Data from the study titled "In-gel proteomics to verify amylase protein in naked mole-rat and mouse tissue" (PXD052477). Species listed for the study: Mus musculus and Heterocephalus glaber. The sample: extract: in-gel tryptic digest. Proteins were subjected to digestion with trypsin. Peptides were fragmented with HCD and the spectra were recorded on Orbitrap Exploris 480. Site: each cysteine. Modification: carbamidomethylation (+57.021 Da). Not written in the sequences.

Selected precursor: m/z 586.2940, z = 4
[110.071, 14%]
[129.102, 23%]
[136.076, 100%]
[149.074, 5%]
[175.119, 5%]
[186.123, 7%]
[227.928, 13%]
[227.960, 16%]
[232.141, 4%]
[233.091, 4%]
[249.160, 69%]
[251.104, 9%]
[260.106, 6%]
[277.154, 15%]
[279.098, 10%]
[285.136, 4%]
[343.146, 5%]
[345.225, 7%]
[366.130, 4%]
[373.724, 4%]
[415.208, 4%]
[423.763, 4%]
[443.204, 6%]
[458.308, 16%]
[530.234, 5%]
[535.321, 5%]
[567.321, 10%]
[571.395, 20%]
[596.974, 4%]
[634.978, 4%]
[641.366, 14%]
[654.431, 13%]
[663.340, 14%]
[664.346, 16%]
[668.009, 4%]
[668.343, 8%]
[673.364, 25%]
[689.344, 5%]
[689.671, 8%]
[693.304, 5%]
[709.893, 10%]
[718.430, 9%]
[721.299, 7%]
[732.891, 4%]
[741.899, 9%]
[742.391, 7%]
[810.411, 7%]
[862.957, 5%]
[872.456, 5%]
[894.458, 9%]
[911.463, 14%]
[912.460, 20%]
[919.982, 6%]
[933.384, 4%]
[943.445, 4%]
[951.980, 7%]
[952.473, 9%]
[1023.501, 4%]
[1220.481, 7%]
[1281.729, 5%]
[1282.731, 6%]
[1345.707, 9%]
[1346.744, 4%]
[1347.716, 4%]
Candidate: YIYDSAFHPDTGEKM[Oxidation]ILIGR - secure, 99%
Theoretical neutral mass: 2341.1413 Da | Mass error: +2.4 ppm | Explained intensity: 64% | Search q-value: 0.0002 | Protein: Sidoreflexin (Sfxn1, G5BPY0) | Protein's organism: Heterocephalus glaber | Precursor neutral mass: 2341.147 Da
What each peak is: Y immonium 136.076, a2 249.160, y12++ 673.364, y5 571.395, y12-H2O++ 664.346, y4 458.308, b2 277.154, y12-CH4SO++ 641.366, H immonium 110.071, y6-CH4SO 654.431, y10++ 567.321, y13-CH4SO++ 709.893, int YD 279.098, y12 1345.707, y6 718.430, y16++ 894.458, y13++ 741.899, int YD-CO 251.104, y3 345.225, y17++ 951.980, int SAFH 443.204, y18+++ 689.344, y10-CH4SO++ 535.321, y1 175.119, y2 232.141, y7++ 423.763, y13-H2O++ 732.891, int YDS 366.130, int FH 285.136, y17+++ 634.978, y17-NH3++ 943.445